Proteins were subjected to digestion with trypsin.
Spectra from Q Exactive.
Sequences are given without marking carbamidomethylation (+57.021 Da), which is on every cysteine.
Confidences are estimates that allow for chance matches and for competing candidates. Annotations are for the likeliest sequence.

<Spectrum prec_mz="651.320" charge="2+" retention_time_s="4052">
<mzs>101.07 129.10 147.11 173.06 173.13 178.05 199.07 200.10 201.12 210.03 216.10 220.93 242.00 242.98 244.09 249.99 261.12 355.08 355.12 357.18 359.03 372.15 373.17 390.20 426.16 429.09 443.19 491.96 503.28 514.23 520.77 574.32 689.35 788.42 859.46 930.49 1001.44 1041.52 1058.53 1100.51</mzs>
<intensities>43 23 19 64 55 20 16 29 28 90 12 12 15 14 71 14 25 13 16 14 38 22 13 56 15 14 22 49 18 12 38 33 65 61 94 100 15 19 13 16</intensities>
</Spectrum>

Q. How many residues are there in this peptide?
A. 13 amino acid residues.

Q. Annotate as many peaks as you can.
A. y1 +K (147.11), y3 +NE (390.20), y4 +I (503.28), y5 +A (574.32), y6 +D (689.35), y7 +V (788.42), y8 +A (859.46), y9 +A (930.49), b2 +N(deam)G (173.06), b3 +A (244.09), b4 +Q (372.15), b5 +A (443.19), b6 +A (514.23), y1-H2O (129.10), y3-NH3 (373.17), y10-NH3 (1041.52), y10-H2O++ (520.77), b4-NH3 (355.12), b5-NH3 (426.16), a3 (216.10), int(AQ) (200.10), int(INE) (357.18), immonium Q (101.07)

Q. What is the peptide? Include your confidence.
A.
1. N(deam)GAQAAVDAINEK (prob. 95%)

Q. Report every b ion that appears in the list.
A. b2, b3, b4, b5 and b6.

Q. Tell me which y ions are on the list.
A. y1, y3, y4, y5, y6, y7, y8 and y9.